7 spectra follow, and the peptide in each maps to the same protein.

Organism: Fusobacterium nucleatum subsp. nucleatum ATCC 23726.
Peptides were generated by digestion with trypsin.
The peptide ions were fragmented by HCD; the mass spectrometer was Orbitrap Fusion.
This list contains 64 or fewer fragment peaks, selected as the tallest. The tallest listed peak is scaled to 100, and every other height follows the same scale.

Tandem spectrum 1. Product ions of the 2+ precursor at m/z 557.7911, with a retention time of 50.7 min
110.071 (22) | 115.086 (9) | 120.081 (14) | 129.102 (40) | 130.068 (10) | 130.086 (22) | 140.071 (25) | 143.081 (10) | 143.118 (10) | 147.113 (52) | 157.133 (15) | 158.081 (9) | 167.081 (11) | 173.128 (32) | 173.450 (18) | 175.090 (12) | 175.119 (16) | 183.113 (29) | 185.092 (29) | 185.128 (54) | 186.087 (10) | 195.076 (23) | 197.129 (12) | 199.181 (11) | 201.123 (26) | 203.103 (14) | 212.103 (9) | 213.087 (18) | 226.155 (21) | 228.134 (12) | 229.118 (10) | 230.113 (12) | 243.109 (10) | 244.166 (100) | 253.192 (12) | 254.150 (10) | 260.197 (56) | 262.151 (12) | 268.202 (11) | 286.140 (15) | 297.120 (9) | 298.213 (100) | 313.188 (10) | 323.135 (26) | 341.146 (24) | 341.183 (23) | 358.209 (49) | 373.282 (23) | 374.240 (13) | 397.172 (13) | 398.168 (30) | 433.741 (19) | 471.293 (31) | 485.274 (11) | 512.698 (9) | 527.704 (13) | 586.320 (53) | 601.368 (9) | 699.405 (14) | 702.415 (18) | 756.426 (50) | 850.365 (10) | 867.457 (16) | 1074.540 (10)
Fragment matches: 147.11: y1, 244.17: y2, 358.21: y3, 471.29: y4, 586.32: y5, 699.41: y6, 756.43: y7, 129.10: y1-H2O, 130.09: y1-NH3, 226.16: y2-H2O, 341.18: y3-NH3, 867.46: y8-NH3, 433.74: y8-H2O++, 213.09: b2-H2O, 341.15: b3-H2O, 398.17: b4-H2O, 203.10: a2, 286.14: int GID
Assignment: ETQGIDINPK (confident)

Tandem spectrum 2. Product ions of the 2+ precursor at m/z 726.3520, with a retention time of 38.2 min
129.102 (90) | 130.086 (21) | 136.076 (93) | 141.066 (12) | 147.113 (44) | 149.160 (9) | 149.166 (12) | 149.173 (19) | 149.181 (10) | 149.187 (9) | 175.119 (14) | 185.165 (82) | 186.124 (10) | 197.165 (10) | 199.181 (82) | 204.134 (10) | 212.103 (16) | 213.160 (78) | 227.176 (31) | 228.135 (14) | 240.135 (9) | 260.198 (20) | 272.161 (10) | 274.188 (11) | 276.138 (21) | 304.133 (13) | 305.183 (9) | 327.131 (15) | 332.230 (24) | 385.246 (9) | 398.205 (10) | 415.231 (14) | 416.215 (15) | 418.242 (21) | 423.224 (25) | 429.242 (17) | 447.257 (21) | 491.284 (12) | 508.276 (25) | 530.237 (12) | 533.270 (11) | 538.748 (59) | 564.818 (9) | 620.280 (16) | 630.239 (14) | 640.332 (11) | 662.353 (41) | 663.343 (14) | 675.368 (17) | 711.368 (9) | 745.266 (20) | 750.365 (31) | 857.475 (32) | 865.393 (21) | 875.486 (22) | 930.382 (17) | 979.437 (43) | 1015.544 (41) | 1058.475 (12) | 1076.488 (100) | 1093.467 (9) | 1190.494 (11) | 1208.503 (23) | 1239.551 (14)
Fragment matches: 147.11: y1, 332.23: y3, 447.26: y4, 750.37: y7, 865.39: y8, 979.44: y9, 1076.49: y10, 538.75: y10++, 1239.55: y11, 620.28: y11++, 213.16: b2, 129.10: y1-H2O, 130.09: y1-NH3, 429.24: y4-H2O, 1058.48: y10-H2O, 530.24: y10-NH3++, 185.17: a2, 186.12: int GK, 212.10: int PN, 327.13: int PND, 630.24: int PNDSTD, 136.08: immonium Y
Assignment: VLYPNDSTDDGKK (confident)

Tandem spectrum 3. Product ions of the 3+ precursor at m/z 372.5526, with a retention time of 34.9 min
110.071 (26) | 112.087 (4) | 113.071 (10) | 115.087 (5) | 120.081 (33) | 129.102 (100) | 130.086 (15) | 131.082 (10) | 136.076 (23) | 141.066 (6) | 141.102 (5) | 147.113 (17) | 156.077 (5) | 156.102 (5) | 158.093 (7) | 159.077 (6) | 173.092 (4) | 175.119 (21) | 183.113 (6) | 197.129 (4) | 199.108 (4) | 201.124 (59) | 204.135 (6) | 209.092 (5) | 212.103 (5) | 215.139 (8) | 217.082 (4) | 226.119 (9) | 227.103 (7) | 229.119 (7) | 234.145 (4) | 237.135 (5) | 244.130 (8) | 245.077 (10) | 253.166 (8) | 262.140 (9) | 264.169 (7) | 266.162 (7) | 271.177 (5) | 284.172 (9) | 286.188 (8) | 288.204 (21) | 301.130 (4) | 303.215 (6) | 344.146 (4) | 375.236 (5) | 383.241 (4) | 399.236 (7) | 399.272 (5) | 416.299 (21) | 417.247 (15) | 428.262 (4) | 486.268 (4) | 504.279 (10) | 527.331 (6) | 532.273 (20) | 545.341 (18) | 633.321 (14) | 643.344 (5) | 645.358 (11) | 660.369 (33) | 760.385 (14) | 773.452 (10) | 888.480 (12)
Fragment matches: 147.11: y1, 303.22: y2, 416.30: y3, 545.34: y4, 660.37: y5, 773.45: y6, 888.48: y7, 129.10: y1-H2O, 130.09: y1-NH3, 286.19: y2-NH3, 399.27: y3-NH3, 527.33: y4-H2O, 264.17: y4-H2O++, 643.34: y5-NH3, 344.15: int DID, 399.24: int ELR, 112.09: immonium R-NH3
Assignment: VKDIDELRK (confident)

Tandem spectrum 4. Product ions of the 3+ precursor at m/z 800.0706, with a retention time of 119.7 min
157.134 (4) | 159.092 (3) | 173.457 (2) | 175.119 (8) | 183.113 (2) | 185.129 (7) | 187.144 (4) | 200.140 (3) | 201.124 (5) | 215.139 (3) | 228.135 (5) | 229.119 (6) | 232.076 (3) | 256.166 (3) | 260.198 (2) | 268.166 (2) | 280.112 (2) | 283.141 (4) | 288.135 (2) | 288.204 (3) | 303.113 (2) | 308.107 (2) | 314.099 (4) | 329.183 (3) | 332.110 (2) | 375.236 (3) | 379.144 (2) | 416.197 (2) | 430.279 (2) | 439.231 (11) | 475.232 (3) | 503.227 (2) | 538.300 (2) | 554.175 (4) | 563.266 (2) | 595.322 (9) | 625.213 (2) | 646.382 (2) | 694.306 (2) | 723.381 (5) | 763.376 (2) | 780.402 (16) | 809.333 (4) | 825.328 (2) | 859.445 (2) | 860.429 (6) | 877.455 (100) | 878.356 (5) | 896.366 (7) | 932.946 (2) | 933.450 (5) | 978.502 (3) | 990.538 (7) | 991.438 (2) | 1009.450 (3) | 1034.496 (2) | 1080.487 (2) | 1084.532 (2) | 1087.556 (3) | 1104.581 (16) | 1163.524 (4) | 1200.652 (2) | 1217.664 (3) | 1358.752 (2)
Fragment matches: 175.12: y1, 288.20: y2, 375.24: y3, 538.30: y4, 595.32: y5, 723.38: y6, 780.40: y7, 877.46: y8, 439.23: y8++, 990.54: y9, 1104.58: y10, 1217.66: y11, 185.13: b2, 256.17: b3, 416.20: b4, 563.27: b5, 694.31: b6, 809.33: b7, 896.37: b8, 1009.45: b9, 1080.49: b10, 763.38: y7-NH3, 859.45: y8-H2O, 860.43: y8-NH3, 1087.56: y10-NH3, 878.36: b8-H2O, 991.44: b9-H2O, 1163.52: b11-H2O, 157.13: a2, 183.11: int SL-H2O, 187.14: int TL-CO, 200.14: int LN-CO, 201.12: int SL, 215.14: int TL, 228.14: int LN, 232.08: int AC[Carbamidomethyl], 268.17: int LPG, 280.11: int C[Carbamidomethyl]F-CO, 283.14: int PGQ, 303.11: int AAC[Carbamidomethyl], 308.11: int C[Carbamidomethyl]F, 329.18: int TLN, 379.14: int AC[Carbamidomethyl]F, 503.23: int PGQGY, 554.18: int C[Carbamidomethyl]FMD
Assignment: LAAC[Carbamidomethyl]FMDSLATLNLPGQGYSIR (confident)

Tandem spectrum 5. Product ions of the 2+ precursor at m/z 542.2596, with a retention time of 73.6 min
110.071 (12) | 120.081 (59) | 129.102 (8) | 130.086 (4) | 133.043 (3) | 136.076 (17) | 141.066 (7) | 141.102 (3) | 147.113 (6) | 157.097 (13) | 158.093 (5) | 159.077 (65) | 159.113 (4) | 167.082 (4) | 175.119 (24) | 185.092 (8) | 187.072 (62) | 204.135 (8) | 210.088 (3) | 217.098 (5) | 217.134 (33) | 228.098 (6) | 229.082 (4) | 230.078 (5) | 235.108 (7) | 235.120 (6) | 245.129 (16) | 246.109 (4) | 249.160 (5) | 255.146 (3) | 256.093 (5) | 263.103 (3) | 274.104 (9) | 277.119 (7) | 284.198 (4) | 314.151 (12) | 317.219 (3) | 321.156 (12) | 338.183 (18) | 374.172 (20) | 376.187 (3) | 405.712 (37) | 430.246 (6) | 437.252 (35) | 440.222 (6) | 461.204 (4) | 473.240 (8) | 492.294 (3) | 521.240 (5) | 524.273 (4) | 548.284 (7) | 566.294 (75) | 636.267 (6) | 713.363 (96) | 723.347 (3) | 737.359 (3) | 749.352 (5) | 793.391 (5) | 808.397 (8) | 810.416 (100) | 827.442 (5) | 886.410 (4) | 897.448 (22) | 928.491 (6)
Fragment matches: 175.12: y1, 338.18: y2, 437.25: y3, 566.29: y4, 713.36: y5, 810.42: y6, 405.71: y6++, 897.45: y7, 187.07: b2, 274.10: b3, 158.09: y1-NH3, 321.16: y2-NH3, 548.28: y4-H2O, 793.39: y6-NH3, 440.22: y7-H2O++, 256.09: b3-H2O, 159.08: a2, 246.11: a3, 157.10: int SP-CO, 167.08: int SP-H2O, 185.09: int SP, 217.13: int PF-CO, 245.13: int PF, 277.12: int FE, 374.17: int PFE, 376.19: int FEV, 461.20: int SPFE, 473.24: int PFEV, 120.08: immonium F, 136.08: immonium Y
Assignment: DASPFEVYR (confident)
Further peaks fit a co-eluting peptide: FDNYAMHIDMGEGK (3+, m/z 543.23): 147.11: y1, 204.14: y2, 263.10: b2, 521.24: y5, 636.27: y6, 749.35: y7, 886.41: y8

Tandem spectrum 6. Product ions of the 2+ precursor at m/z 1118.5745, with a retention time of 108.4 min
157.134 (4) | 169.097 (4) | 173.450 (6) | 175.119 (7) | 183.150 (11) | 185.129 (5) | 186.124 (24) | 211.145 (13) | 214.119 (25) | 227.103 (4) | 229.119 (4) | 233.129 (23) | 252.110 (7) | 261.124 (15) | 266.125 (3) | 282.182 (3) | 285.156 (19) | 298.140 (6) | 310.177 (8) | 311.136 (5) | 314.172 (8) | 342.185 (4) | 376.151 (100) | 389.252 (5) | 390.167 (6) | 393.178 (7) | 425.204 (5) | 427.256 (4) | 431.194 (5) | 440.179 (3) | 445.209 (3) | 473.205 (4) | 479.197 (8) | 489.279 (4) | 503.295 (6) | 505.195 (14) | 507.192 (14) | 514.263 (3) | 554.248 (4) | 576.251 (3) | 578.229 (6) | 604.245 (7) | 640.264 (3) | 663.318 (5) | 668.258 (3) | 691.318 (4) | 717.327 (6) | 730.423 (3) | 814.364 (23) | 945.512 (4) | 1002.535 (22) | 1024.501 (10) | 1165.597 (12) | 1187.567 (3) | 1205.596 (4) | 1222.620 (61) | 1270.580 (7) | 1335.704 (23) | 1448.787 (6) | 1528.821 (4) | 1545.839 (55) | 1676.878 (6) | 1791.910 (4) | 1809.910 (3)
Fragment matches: 175.12: y1, 389.25: y3, 503.30: y4, 730.42: y6, 945.51: y8, 1002.54: y9, 1165.60: y10, 1222.62: y11, 1335.70: y12, 1448.79: y13, 1545.84: y14, 1676.88: y15, 1791.91: y16, 185.13: b2, 282.18: b3, 691.32: b6, 1205.60: y11-NH3, 1528.82: y14-NH3, 157.13: a2, 663.32: a6, 342.19: int MPI, 376.15: int PYD, 507.19: int PYDM, 604.25: int PYDMP, 717.33: int PYDMPI
Assignment: ALPYDMPIIGYGTNNINTLR (confident)
Further peaks fit a co-eluting peptide: NVAVFDTAFHQTMKPEAFMYPLPYEDYK (3+, m/z 1118.19): 214.12: b2, 285.16: b3, 310.18: y2, 425.20: y3, 554.25: y4, 814.36: y6, 1024.50: y8, 1187.57: y9

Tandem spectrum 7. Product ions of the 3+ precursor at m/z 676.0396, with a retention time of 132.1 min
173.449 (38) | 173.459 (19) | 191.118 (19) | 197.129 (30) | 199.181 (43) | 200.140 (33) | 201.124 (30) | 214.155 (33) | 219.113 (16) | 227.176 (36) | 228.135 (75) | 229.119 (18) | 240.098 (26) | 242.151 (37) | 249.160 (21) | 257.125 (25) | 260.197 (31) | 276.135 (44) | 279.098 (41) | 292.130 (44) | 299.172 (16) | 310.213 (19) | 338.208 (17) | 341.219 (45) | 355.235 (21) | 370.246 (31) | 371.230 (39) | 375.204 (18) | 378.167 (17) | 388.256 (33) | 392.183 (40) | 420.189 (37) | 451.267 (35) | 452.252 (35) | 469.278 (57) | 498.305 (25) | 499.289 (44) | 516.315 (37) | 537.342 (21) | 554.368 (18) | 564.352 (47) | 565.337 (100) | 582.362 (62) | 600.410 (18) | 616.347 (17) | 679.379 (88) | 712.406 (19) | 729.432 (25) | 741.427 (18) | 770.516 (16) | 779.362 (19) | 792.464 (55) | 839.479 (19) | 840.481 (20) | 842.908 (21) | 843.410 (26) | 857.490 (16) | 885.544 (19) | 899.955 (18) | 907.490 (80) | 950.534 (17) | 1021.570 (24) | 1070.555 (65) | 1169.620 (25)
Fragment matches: 260.20: y2, 388.26: y3, 516.32: y4, 679.38: y5, 792.46: y6, 907.49: y7, 1070.56: y8, 1169.62: y9, 242.15: b2, 355.24: b3, 469.28: b4, 582.36: b5, 729.43: b6, 857.49: b7, 370.25: y3-H2O, 371.23: y3-NH3, 498.31: y4-H2O, 499.29: y4-NH3, 338.21: b3-NH3, 451.27: b4-H2O, 452.25: b4-NH3, 564.35: b5-H2O, 565.34: b5-NH3, 712.41: b6-NH3, 839.48: b7-H2O, 214.16: a2, 554.37: a5, 199.18: int LL-CO, 200.14: int LN-CO, 201.12: int DL-CO, 227.18: int LL, 228.14: int LN, 229.12: int DL, 257.13: int QQ, 276.14: int FQ, 279.10: int YD, 292.13: int YQ, 341.22: int LLN, 375.20: int NIF, 378.17: int VYD, 392.18: int YDL, 420.19: int YQQ, 840.48: b7-H2O isotope
Assignment: QLLNIFQVYDLYQQLK (confident)

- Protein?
  Alpha-1,4 glucan phosphorylase (glgP, D5RDL7).

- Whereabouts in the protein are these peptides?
  DASPFEVYR (51-59), LAACFMDSLATLNLPGQGYSIR (143-164), ALPYDMPIIGYGTNNINTLR (213-232), VLYPNDSTDDGKK (268-280), ETQGIDINPK (531-540), QLLNIFQVYDLYQQLK (556-571), VKDIDELRK (695-703).

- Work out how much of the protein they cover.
  The peptides include 99 of the 814 residues of the protein (12%).